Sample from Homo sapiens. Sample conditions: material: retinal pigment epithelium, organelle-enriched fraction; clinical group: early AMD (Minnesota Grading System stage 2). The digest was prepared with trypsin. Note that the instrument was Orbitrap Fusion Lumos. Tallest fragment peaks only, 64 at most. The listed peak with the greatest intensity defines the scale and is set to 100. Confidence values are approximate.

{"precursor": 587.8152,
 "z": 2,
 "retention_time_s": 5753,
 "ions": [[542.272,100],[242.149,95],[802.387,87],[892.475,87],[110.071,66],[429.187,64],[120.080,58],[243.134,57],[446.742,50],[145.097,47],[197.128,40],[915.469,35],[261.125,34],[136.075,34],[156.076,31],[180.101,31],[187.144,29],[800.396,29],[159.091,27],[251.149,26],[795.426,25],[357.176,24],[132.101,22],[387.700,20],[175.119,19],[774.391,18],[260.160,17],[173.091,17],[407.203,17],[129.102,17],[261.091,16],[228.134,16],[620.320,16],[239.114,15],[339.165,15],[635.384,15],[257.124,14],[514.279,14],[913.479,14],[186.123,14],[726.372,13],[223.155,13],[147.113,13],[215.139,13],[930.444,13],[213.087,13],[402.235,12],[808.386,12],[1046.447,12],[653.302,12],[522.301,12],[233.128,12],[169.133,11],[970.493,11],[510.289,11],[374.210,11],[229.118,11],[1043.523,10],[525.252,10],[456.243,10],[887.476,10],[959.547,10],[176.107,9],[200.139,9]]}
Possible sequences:
#1 YQHLPYIQI: 98%
Formula: C57H83N13O14
Theoretical neutral mass: 1173.6182 Da
Share of listed intensity explained: 38%
Cleavages seen: 5 of 8
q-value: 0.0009
Species: Homo sapiens
Order not shown by the fragments: Y1-H3, P5-Y6
Labelled peaks:
immonium H 110.07
y1+ 132.10
immonium Y 136.08
y2-H2O+ 242.15
y2-NH3+ 243.13
y2+ 260.16
b3+ 429.19
a4+ 514.28
b4+ 542.27
a6+ 774.39
b6+ 802.39
a7+ 887.48
b7+ 915.47
b8+ 1043.52